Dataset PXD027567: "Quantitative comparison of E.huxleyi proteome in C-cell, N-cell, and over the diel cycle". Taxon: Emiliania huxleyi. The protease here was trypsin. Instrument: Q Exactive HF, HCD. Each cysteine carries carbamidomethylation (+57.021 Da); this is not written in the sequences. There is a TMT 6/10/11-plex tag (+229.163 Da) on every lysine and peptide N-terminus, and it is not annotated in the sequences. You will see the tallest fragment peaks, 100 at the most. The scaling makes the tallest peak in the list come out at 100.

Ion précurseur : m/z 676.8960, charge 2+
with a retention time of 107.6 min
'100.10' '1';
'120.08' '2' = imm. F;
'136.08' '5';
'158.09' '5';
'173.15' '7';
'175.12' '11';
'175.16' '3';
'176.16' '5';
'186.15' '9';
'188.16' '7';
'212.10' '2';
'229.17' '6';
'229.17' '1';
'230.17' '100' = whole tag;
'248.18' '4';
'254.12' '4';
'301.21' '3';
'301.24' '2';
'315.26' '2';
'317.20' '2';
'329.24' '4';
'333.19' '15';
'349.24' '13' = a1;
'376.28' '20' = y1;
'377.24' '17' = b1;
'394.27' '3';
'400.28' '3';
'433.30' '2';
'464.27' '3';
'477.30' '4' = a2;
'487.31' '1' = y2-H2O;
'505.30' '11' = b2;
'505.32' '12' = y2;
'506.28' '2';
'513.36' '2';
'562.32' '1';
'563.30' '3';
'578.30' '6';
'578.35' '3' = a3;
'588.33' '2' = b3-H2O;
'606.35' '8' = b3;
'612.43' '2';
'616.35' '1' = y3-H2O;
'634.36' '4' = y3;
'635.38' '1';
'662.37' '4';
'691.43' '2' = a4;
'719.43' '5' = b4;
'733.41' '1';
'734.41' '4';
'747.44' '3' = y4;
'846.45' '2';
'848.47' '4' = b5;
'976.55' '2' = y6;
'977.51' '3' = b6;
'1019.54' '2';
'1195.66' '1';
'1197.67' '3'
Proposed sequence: FQTLEEK (confident)
Modified residues: only the fixed ones
Formula: C56[13C]8H103N11[15N]2O18
Theoretical neutral mass: 1351.7753 Da
Share of listed intensity explained: 60%
Bonds covered: 6 of 6
Protein's organism: Emiliania huxleyi
Precursor neutral mass: 1351.777 Da
Order taken from the database: none